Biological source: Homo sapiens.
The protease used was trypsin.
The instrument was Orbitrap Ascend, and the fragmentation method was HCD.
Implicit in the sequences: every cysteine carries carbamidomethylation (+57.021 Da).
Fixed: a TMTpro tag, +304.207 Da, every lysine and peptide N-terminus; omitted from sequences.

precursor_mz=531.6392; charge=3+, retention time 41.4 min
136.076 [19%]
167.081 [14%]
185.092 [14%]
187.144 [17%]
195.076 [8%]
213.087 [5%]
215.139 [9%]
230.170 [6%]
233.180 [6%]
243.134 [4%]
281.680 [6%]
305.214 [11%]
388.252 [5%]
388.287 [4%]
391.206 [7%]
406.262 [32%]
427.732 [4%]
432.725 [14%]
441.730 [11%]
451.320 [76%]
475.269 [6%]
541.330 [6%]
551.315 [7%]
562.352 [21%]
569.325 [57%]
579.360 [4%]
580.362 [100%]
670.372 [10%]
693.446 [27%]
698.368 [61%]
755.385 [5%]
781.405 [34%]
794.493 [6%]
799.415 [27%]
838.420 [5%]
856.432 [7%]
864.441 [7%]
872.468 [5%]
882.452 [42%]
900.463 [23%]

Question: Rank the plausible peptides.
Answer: TYETTLEK
Reliability: 99%

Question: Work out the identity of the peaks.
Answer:
mz,ion
580.362,y2
451.320,y1
698.368,b3
569.325,b2
882.452,b5-H2O
781.405,b4-H2O
406.262,b1
693.446,y3
799.415,b4
900.463,b5
562.352,y2-H2O
136.076,imm Y
187.144,internal TL-CO
305.214,whole tag
670.372,a3
215.139,internal TL
551.315,b2-H2O
541.330,a2
794.493,y4
281.680,y2-H2O 2+
872.468,a5
243.134,internal LE

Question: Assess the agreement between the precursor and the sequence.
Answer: Compared with the calculated m/z (531.6391), the error amounts to +0.2 ppm.